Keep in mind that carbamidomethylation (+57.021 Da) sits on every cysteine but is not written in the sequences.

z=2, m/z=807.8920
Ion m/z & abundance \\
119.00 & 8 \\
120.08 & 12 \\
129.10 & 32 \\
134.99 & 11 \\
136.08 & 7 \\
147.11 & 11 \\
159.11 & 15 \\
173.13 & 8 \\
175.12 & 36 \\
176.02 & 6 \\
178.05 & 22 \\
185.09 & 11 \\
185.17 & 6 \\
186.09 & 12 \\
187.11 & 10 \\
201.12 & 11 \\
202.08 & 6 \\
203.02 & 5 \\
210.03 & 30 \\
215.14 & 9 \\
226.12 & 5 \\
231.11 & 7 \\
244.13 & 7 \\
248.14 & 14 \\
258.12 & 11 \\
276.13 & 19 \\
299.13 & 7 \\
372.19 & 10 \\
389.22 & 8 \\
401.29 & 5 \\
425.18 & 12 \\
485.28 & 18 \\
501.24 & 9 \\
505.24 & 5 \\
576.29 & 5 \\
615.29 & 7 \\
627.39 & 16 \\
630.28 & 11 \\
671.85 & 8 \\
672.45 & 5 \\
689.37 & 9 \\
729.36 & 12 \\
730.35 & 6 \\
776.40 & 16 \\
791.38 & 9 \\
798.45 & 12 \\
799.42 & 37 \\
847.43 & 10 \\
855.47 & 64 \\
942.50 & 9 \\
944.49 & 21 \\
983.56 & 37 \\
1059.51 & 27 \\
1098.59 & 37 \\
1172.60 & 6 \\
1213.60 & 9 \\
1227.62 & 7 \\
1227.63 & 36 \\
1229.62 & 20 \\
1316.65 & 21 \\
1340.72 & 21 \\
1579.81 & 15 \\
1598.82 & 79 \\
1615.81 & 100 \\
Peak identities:
imm. Y 136.08
y1+ 175.12
b2+ 185.09
b3+ 299.13
b5-H2O+ 425.18
y3+ 501.24
y4+ 630.28
y5+ 729.36
y7+ 944.49
y8+ 1059.51
y9+ 1172.60
y10+ 1229.62
y11+ 1316.65
Best match: (ac)-AANSGLDSKVEYYR
Confidence: 99%
Chemical formula: C70H107N19O25
Error: +0.6 ppm
Backbone bonds with an ion: 10 of 13
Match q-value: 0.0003
From protein: Steryl acetyl hydrolase 1 (SAY1, P53324)
Species: Saccharomyces cerevisiae
Observed mass: 1613.769 Da

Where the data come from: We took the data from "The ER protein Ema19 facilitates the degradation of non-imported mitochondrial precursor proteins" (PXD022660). The study covers Chlamydomonas reinhardtii and Saccharomyces cerevisiae. Sample conditions: material: cell lysate; medium: full medium with 2% glucose; extract: GFP-Trap co-immunoprecipitation, on-bead tryptic digest. For digestion, trypsin was used. The instrument used was Q Exactive HF. Fragment peaks have been charge-reduced to 1+ wherever their charge could be determined.